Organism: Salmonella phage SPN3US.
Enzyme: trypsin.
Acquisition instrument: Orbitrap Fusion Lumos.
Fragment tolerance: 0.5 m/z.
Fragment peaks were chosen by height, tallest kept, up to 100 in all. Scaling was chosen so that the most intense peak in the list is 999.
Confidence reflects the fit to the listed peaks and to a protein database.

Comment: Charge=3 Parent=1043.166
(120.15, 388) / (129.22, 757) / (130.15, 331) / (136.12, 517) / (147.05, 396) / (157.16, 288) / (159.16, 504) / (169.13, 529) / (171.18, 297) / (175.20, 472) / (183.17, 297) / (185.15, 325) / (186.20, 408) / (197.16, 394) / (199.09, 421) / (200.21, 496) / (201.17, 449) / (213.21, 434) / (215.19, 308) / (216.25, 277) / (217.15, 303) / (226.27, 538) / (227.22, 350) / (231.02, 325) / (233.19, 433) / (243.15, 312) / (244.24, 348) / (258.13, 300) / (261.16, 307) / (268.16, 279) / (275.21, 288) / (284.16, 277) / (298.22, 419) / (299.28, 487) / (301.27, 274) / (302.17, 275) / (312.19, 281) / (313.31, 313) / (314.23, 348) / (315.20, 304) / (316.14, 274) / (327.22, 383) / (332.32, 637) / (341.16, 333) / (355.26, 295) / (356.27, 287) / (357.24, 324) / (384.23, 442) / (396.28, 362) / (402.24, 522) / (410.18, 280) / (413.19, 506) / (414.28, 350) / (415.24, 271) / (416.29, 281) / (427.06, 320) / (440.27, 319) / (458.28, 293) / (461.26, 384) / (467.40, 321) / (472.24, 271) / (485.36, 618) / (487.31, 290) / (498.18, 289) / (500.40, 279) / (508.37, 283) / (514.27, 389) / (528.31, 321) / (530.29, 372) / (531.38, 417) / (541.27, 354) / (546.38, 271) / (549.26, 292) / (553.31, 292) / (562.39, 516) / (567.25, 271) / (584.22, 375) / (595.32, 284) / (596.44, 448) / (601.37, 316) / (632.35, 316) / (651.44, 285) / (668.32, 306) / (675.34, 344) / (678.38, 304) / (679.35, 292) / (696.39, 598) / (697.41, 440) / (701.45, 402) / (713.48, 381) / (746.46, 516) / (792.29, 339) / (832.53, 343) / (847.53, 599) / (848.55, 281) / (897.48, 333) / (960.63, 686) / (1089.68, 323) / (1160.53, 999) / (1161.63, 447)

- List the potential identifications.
  ADNTM[+15.9949]FIGNDPVTDDTMIAELTALTEGKK (98%)

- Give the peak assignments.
  - imm. F, 120.15
- y1, 147.05
- a2, 159.16
- y2, 275.21
- b3-NH3, 284.16
- b3, 301.27
- y3-H2O, 314.23
- y3, 332.32
- b4, 402.24
- y4, 461.26
- b5, 549.26
- y5, 562.39
- y6, 675.34
- b6, 696.39
- y7, 746.46
- y8, 847.53
- y8 13C, 848.55
- y9, 960.63
- y10, 1089.68